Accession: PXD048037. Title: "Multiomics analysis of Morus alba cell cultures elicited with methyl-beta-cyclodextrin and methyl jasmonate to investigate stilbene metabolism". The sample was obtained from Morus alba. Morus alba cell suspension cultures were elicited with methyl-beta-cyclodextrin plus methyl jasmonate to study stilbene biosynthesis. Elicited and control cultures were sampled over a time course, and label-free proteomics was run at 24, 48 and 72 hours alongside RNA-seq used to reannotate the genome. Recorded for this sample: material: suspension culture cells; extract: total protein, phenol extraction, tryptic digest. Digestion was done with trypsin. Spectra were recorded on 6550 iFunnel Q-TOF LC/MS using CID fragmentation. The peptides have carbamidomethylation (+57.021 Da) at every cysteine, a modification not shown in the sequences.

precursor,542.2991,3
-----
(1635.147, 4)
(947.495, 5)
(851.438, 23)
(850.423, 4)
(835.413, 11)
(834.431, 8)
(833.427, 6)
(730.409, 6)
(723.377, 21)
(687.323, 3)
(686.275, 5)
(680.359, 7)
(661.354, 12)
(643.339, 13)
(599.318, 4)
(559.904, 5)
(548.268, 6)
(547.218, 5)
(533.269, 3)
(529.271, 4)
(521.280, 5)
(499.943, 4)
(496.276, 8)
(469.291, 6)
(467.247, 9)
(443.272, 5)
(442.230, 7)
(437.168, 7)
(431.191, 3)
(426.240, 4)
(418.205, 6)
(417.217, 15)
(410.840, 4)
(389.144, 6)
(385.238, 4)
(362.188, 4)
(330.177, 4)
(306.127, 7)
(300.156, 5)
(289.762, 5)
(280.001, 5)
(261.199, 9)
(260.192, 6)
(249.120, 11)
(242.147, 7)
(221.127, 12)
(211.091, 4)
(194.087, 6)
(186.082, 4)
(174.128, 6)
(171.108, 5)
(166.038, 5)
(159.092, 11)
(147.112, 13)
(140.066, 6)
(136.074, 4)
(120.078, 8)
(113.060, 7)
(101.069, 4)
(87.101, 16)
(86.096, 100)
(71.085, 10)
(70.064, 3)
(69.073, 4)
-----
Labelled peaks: immonium L/I (86.10) | immonium L/I isotope (87.10) | immonium Q (101.07) | immonium F (120.08) | immonium Y (136.07) | y1 (147.11) | immonium W (159.09) | a2 (221.13) | internal IQ (242.15) | b2 (249.12) | y2 (260.19) | internal VAE (300.16) | b3-H2O (330.18) | y6++ (362.19) | b5 (548.27) | b6-H2O (643.34) | b6 (661.35) | y12-NH3++ (680.36) | y6 (723.38) | y13-H2O++ (730.41) | y7-NH3 (834.43) | y7 (851.44) | y8-NH3 (947.50)
Sequence: FTVAELIQGGYWLK, 99%
Chemical formula: C79H117N17O20
Theoretical neutral mass: 1623.8661 Da
Mass error: +5.8 ppm
Matched intensity: 57%
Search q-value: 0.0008
Source protein: Pectinesterase (L484_012896, W9S4J9)
Location: 529-542